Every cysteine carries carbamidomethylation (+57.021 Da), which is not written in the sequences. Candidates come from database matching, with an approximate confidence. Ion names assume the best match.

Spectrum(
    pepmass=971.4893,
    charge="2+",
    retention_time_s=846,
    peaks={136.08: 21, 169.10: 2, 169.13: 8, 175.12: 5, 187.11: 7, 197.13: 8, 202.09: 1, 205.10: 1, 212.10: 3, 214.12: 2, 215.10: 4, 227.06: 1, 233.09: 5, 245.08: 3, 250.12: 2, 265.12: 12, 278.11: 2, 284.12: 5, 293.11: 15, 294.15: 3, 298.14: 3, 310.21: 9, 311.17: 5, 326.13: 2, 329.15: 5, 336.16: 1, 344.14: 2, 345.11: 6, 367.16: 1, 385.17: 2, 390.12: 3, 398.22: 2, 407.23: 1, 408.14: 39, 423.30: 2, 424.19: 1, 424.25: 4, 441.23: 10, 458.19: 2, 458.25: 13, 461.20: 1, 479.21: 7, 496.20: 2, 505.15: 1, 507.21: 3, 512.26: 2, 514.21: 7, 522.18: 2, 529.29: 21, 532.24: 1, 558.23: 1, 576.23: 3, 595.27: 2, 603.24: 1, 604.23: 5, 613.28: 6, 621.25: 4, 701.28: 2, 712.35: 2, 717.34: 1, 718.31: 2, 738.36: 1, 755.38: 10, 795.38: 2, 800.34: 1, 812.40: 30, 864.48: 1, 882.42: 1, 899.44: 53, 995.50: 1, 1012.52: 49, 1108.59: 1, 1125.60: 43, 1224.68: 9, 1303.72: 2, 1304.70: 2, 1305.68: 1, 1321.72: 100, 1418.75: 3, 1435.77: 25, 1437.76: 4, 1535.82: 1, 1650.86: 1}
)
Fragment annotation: y1+ +R = 175.12, y3+ +PW = 458.25, y4+ +A = 529.29, y6+ +PE = 755.38, y7+ +G = 812.40, y8+ +S = 899.44, y9+ +L = 1012.52, y10+ +L = 1125.60, y11+ +V = 1224.68, y12+ +P = 1321.72, y13+ +N = 1435.77, b2+ +YE = 293.11, b3+ +D = 408.14, b4+ +V = 507.21, b5+ +N = 621.25, b6+ +P = 718.31, y3-NH3+ = 441.23, y4-NH3+ = 512.26, y6-NH3+ = 738.36, y9-NH3+ = 995.50, y12-H2O+ = 1303.72, y12-NH3+ = 1304.70, y13-NH3+ = 1418.75, b5-H2O+ = 603.24, b5-NH3+ = 604.23, b6-NH3+ = 701.28, a2+ = 265.12, a4+ = 479.21, int AP = 169.10, int PV-CO = 169.13, int DV-CO = 187.11, int PV = 197.13, int NP = 212.10, int VN = 214.12, int DV = 215.10, int ED-H2O = 227.06, int ED = 245.08, int GPE = 284.12, int PEA = 298.14, int PVL = 310.21, int VNP = 311.17, int DVN = 329.15, int PVLL = 423.30, int NPVL = 424.25, int EDVN = 458.19, immonium Y = 136.08
Interpretation: YEDVNPVLLSGPEAPWR
Match confidence: very strong, 99%
Alternatives: n/a
Molecular formula: C89H132N22O27 | Precursor error: +0.4 ppm | Explained intensity: 88% | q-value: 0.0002 | Precursor neutral mass: 1940.964 Da | Residues whose order the peaks leave open: Y1-E2, P12-E13, P15-W16

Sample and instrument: Protease: trypsin. Data were collected on Orbitrap Fusion Lumos.